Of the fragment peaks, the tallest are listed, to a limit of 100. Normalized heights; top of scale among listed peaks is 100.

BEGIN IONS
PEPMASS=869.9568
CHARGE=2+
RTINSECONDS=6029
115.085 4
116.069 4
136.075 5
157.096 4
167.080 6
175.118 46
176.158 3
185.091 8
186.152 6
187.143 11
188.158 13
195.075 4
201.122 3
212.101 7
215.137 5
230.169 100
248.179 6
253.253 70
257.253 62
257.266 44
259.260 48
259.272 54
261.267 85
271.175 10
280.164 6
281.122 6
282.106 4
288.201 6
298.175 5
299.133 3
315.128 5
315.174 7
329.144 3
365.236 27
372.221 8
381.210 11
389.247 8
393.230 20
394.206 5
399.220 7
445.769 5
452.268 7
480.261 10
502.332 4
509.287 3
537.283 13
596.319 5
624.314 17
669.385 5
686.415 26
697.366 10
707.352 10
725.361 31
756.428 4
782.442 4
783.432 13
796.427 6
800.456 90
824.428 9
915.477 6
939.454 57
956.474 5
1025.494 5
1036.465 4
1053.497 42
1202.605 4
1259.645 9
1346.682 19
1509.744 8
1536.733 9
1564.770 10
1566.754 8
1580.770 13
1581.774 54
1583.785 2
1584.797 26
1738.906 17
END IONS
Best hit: [TMT6plex]-YSGSTVDNPSLTIR
Probability: 0.99
Chemical formula: C72[13C]4H124N19[15N]O26 | Precursor mass error: -6.3 ppm | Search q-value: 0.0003 | Protein match: Hemicentin (MGAL_10B047027, A0A8B6FU41) | Position in protein: 590-603 | Taxon: Mytilus galloprovincialis | Neutral mass: 1737.899 Da | Order not shown by the fragments: P9-S10
Fragment matches: 136.075 immonium Y, 175.118 y1, 230.169 whole tag, 271.175 y2-NH3, 280.164 int PSL-H2O, 281.122 int NPS-H2O, 288.201 y2, 298.175 int PSL, 299.133 int NPS, 329.144 int VDN, 365.236 a1, 372.221 y3-NH3, 389.247 y3, 393.230 b1, 399.220 int PSLT, 452.268 a2, 480.261 b2, 502.332 y4, 509.287 a3, 537.283 b3, 596.319 a4, 624.314 b4, 669.385 y6-NH3, 686.415 y6, 697.366 a5, 707.352 b5-H2O, 725.361 b5, 782.442 y7-H2O, 783.432 y7-NH3, 800.456 y7, 824.428 b6, 915.477 y8, 939.454 b7, 1036.465 b8-NH3, 1053.497 b8, 1259.645 y12, 1346.682 y13, 1738.906 p

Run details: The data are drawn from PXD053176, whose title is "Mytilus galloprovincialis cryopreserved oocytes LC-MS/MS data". Sampled organism(s): Mytilus galloprovincialis. Experimental condition: material: oocytes; multiplexed conditions: seawater control, DMSO 1.5 M, ethylene glycol 1.5 M, each cryoprotectant with flash freezing or monitored slow freezing; fraction: 7. Peptides were produced with trypsin as the protease. The instrument used was LTQ Orbitrap Elite.